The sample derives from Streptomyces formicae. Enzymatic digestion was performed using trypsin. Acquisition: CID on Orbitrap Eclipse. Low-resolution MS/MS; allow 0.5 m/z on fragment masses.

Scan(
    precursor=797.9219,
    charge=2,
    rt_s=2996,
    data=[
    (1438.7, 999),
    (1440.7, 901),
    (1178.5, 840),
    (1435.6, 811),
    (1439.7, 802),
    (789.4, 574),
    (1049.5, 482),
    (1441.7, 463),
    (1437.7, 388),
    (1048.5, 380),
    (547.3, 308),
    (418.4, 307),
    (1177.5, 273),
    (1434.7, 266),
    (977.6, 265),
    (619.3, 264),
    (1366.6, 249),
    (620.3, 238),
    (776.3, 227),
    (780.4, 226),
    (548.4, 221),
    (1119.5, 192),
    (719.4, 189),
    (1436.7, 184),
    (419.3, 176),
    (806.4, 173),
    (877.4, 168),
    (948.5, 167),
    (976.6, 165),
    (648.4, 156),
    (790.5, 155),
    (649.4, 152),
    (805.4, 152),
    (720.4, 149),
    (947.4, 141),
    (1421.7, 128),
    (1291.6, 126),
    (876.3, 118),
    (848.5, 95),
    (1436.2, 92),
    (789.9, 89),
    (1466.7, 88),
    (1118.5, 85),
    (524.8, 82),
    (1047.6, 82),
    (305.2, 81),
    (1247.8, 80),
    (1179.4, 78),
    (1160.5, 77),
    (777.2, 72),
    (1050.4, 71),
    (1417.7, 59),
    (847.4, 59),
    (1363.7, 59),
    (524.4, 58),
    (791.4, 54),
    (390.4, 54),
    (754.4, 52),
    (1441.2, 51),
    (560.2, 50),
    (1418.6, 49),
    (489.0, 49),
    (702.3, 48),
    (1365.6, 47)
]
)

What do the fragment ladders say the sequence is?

The 2+ precursor ion, m/z 797.9219, has neutral mass 1593.829 Da.

Here is the y series, read from the C-terminus and starting from water plus a proton (19.018):
y ion 619.3: +600.3 = an unresolved gap
y ion 805.4: +186.1 = possibly W, or A + D, or E + G, or S + V
y ion 876.3: +70.9 = A
y ion 947.4: +71.1 = A
y ion 1048.5: +101.1 = T
y ion 1177.5: +129.0 = E
Remaining mass between the last y ion and MH+: 417.3 = L/I with the terminal +304.21

We read the b series from the N-terminus, starting from a proton (1.007):
b1 418.4: +417.4 = L/I with the terminal +304.21
b2 547.3: +128.9 = E
b3 648.4: +101.1 = T
b4 719.4: +71.0 = A
b5 790.5: +71.1 = A
b6 847.4: +56.9 = G
b7 976.6: +129.2 = E
b8 1047.6: +71.0 = A
b9 1118.5: +70.9 = A
Gap from the last b ion to MH+ - H2O: 458.3 = an unresolved gap

Putting the steps together: (tmtpro)-LETAAGEAA[458.3 Da]. This is not a full sequence. L is written for L/I.

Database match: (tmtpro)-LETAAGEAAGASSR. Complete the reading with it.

458.3 = GASSR (calculated 458.224)
The whole peptide comes to 1593.828 Da, against 1593.829 measured.

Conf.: 0.99
Annotated peaks:
619.3	y7
805.4	y9
876.3	y10
947.4	y11
1048.5	y12
524.8	y12^2+
1177.5	y13
418.4	b1
547.3	b2
648.4	b3
719.4	b4
790.5	b5
847.4	b6
976.6	b7
1047.6	b8
1118.5	b9
1160.5	y13-NH3
390.4	a1
948.5	a7
789.4	precursor-H2O^2+
789.9	precursor-NH3^2+
791.4	b5 13C